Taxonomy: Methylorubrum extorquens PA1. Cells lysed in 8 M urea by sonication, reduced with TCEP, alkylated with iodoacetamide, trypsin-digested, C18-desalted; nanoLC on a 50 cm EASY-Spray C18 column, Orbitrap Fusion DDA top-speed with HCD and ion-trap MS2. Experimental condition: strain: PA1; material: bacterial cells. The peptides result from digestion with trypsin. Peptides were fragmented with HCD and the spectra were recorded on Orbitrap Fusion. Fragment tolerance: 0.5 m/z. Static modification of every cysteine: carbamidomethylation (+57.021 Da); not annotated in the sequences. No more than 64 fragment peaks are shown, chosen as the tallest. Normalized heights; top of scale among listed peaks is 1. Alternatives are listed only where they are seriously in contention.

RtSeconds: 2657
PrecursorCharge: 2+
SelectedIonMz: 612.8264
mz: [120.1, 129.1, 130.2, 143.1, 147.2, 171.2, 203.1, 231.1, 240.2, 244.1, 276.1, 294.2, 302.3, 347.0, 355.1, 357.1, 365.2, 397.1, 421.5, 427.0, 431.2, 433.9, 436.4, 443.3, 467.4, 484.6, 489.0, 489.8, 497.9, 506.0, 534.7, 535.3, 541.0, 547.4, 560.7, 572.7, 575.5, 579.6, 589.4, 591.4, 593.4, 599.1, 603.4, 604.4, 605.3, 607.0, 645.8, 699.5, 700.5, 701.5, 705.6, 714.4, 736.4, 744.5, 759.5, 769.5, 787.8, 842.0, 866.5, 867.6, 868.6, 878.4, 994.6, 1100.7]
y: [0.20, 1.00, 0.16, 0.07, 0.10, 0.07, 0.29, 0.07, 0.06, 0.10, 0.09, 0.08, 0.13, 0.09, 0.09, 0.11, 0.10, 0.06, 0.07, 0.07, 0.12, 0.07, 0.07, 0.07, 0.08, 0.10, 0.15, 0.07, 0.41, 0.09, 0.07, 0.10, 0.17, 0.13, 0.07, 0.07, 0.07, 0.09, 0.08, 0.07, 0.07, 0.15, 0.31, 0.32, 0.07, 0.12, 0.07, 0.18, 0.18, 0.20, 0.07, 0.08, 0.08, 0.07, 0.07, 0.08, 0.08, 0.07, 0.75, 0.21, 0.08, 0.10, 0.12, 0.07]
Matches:
#1 MVKPFADAAFK (confidence 0.99)
Elemental formula: C58H89N13O14S
Monoisotopic mass: 1223.6373 Da
Precursor mass error: +0.8 ppm
Matched intensity: 51%
Observed mass: 1223.638 Da
Explained peaks:
m/z 120.1: immonium F
m/z 129.1: y(1)-H2O
m/z 147.2: y(1)
m/z 203.1: a(2)
m/z 231.1: b(2)
m/z 276.1: y(5)++ or y(2)-H2O
m/z 294.2: y(2)
m/z 302.3: b(5)++
m/z 365.2: y(3)
m/z 433.9: y(8)++
m/z 436.4: y(4)
m/z 489.0: y(9)-H2O++
m/z 497.9: y(9)++
m/z 547.4: y(10)++
m/z 575.5: a(5)
m/z 603.4: b(5)
m/z 769.5: y(7)
m/z 866.5: y(8)
m/z 867.6: y(8) M+1
m/z 994.6: y(9)